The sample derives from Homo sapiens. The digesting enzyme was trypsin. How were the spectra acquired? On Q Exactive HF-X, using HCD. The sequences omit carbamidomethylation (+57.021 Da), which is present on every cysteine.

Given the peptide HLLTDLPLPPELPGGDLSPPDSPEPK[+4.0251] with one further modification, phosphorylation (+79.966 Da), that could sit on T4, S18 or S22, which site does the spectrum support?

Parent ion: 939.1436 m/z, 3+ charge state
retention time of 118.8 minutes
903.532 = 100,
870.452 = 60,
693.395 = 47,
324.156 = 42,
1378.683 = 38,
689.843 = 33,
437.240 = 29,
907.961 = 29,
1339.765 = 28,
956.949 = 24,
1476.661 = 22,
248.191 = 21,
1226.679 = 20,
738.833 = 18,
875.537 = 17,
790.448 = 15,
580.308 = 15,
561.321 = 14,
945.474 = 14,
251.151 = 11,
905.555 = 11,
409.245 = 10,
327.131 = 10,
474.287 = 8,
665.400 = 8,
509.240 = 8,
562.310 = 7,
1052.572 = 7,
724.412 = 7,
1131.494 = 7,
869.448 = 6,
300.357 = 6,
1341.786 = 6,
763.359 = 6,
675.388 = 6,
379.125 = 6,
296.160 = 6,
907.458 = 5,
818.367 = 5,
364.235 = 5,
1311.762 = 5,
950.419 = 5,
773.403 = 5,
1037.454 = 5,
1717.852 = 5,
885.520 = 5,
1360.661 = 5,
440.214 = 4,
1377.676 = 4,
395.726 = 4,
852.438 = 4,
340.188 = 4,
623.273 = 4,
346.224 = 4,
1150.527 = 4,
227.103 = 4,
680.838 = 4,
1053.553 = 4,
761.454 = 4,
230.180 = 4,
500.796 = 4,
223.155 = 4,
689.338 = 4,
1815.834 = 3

It is on S18, making the peptide HLLTDLPLPPELPGGDLS[+79.9663]PPDSPEPK[+4.0251]. A fit to y5 at 561.321, y7 at 773.403 and y8 at 870.452 is obtained with S18 and not with S22. S18 accounts for b6 at 693.395, b8 at 903.532 and b12 at 1339.765, which T4 cannot do.

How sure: 99%
Fragment annotation: a2 at 223.155 | int(PE) at 227.103 | y2-H2O at 230.180 | y2 at 248.191 | b2 at 251.151 | int(PPE) at 324.156 | int(PGGD) at 327.131 | int(PEL) at 340.188 | b3-H2O at 346.224 | b3 at 364.235 | b7^2 at 395.726 | int(LPPE) at 437.240 | int(PGGDL) at 440.214 | y4 at 474.287 | b9^2 at 500.796 | y5 at 561.321 | b5 at 580.308 | a6 at 665.400 | b6-H2O at 675.388 | y14-H3PO4^2 at 689.843 | b6 at 693.395 | y14^2 at 738.833 | y7 at 773.403 | b7 at 790.448 | y8-H2O at 852.438 | y8 at 870.452 | a8 at 875.537 | b8-H2O at 885.520 | b8 at 903.532 | y18-H3PO4^2 at 907.961 | y18^2 at 956.949 | y9 at 1037.454 | y10 at 1150.527 | b11 at 1226.679 | a12 at 1311.762 | b12 at 1339.765 | y14-H3PO4 at 1378.683 | y14 at 1476.661 | y17-H3PO4 at 1717.852 | y17 at 1815.834